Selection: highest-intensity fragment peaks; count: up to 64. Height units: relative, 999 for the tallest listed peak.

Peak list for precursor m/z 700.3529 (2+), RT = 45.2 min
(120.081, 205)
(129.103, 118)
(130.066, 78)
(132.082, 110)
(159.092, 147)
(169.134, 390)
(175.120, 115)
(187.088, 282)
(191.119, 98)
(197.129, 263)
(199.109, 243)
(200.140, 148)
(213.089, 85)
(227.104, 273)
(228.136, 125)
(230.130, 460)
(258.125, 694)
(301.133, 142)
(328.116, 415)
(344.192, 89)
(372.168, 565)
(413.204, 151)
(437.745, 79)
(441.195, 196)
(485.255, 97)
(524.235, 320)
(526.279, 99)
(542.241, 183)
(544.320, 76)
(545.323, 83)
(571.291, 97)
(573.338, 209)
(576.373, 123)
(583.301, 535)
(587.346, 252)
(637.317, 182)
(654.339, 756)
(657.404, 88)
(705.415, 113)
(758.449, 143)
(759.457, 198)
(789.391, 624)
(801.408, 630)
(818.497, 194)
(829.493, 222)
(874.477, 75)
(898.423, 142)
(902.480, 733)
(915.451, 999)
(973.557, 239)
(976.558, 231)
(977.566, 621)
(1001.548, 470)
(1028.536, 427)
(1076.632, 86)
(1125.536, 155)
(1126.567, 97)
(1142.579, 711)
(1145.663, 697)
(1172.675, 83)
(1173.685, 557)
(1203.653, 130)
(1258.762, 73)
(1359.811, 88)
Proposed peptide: AWNLNFAGGFFR
Assignment confidence: 0.99
Intensity explained: 39%
Order taken from the database: A1-W2, G9-F11
Interpreted peaks: y1 at 175.120, y4 at 526.279, y5 at 583.301, y6 at 654.339, y7 at 801.408, y8 at 915.451, y9 at 1028.536, y10 at 1142.579, b2 at 258.125, b3 at 372.168, b4 at 485.255, y6-NH3 at 637.317, y8-NH3 at 898.423, a2 at 230.130, immonium F at 120.081, immonium W at 159.092
Likely interfering peptide: AFIERGDLVPDDITIPMVLETLKSK, charge 4, m/z 700.89; its peaks: y5 at 576.373, y6 at 705.415, b7 at 789.391, y7 at 818.497, b8 at 902.480, b9 at 1001.548, y10 at 1145.663

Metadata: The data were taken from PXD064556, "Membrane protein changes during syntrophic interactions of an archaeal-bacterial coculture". Organisms in this study: Nitratidesulfovibrio vulgaris str. Hildenborough and Methanococcus maripaludis S2. Conditions of this sample: material: whole cells; medium: CCMA medium, anaerobic, 37 °C; time: stationary phase. Proteolytic enzyme: trypsin. Peptides were fragmented with HCD and the spectra were recorded on Orbitrap Exploris 480.